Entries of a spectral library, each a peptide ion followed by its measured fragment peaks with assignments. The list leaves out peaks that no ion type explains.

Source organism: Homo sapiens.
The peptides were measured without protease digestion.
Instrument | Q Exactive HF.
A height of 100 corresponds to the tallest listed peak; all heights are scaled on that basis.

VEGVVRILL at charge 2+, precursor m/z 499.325
72.081; 100 <V immonium>
84.045; 7 <E-H2O immonium>
86.097; 62 <L/I immonium>
102.055; 12 <E immonium>
129.102; 21 <int(GV-CO)>
132.102; 10 <y1>
157.097; 2 <int(GV)>
201.123; 50 <a2>
227.175; 2 <y2-H2O>
229.118; 24 <b2>
245.185; 2 <y2>
286.139; 8 <b3>
412.263; 4 <int(GVVR)>
482.340; 1 <int(VRIL)>
497.347; 1 <y4-NH3>
514.369; 3 <y4>
613.438; 14 <y5>
640.373; 2 <b6>
712.502; 2 <y6>
769.527; 62 <y7>
880.554; 3 <y8-H2O>
898.568; 17 <y8>
ID confidence: 99%

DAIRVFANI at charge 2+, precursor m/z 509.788
72.081; 14 <V immonium>
86.097; 100 <L/I immonium>
87.056; 10 <N immonium>
88.040; 4 <a1>
112.087; 2 <R-NH3 immonium>
120.081; 16 <F immonium>
132.102; 14 <y1>
157.134; 2 <int(AI-CO)>
159.076; 10 <a2>
185.128; 2 <int(AI)>
187.071; 4 <b2>
229.118; 3 <y2-NH3>
246.145; 2 <y2>
456.256; 4 <b4>
555.325; 5 <b5>
702.394; 9 <b6>
719.417; 2 <y6>
745.438; 5 <a7>
773.432; 9 <b7>
815.471; 2 <y7-NH3>
859.474; 2 <a8>
887.474; 6 <b8>
ID confidence: 99%

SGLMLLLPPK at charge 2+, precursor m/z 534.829
84.081; 35 <K-NH3 immonium>
86.097; 100 <L/I immonium>
104.053; 10 <M immonium>
129.103; 38 <y1-H2O>
145.061; 3 <b2>
147.113; 6 <y1>
226.156; 4 <y2-H2O>
240.134; 3 <b3-H2O>
244.166; 16 <y2>
258.145; 14 <b3>
323.209; 3 <y3-H2O>
341.218; 65 <y3>
358.216; 5 <int(LML)>
389.183; 3 <b4>
454.302; 5 <y4>
680.468; 5 <y6>
811.512; 4 <y7>
ID confidence: 99%

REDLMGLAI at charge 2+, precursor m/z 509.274
84.045; 2 <E-H2O immonium>
86.097; 100 <L/I immonium>
104.053; 5 <M immonium>
132.102; 20 <y1>
171.113; 1 <int(GL)>
185.129; 2 <y2-H2O>
203.139; 11 <y2>
401.178; 3 <b3>
514.264; 3 <b4>
645.298; 2 <b5>
674.324; 1 <a6>
702.322; 21 <b6>
787.411; 11 <a7>
815.407; 13 <b7>
858.448; 5 <a8>
886.442; 5 <b8>
ID confidence: 99%

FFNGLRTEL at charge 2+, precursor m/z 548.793
84.044; 2 <E-H2O immonium>
86.096; 15 <L/I immonium>
87.055; 2 <N immonium>
102.055; 2 <E immonium>
120.080; 100 <F immonium>
132.101; 3 <y1>
231.096; 1 <int(TE)>
262.117; 2 <int(FN)>
267.147; 29 <a2>
285.153; 1 <int(NGL)>
295.142; 4 <b2>
441.253; 1 <int(NGLR)>
501.262; 1 <y4-NH3>
518.291; 2 <y4>
631.371; 2 <y5>
688.393; 10 <y6>
784.419; 1 <y7-H2O>
785.409; 5 <y7-NH3>
802.435; 30 <y7>
932.478; 3 <y8-NH3>
949.503; 7 <y8>
ID confidence: 99%

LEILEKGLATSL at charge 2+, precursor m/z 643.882
102.055; 16 <E immonium>
132.102; 30 <y1>
143.118; 6 <int(GL-CO)>
161.092; 8 <int(TS-CO)>
171.076; 4 <int(TS-H2O)>
171.113; 5 <int(GL)>
189.087; 15 <int(TS)>
199.180; 10 <int(IL-CO)>
201.123; 13 <y2-H2O>
215.138; 71 <a2>
219.133; 47 <y2>
227.175; 6 <int(IL)>
240.133; 11 <int(EK-H2O)>
243.133; 100 <b2>
258.144; 7 <int(EK)>
320.181; 6 <y3>
343.196; 4 <int(GLAT)>
356.217; 23 <b3>
370.244; 6 <int(KGLA)>
428.245; 3 <int(LEKG)>
485.259; 4 <int(EILE)>
689.413; 9 <y7>
783.451; 7 <b7>
818.455; 9 <y8>
913.543; 4 <y9-H2O>
931.541; 9 <y9>
1044.619; 7 <y10>
ID confidence: 99%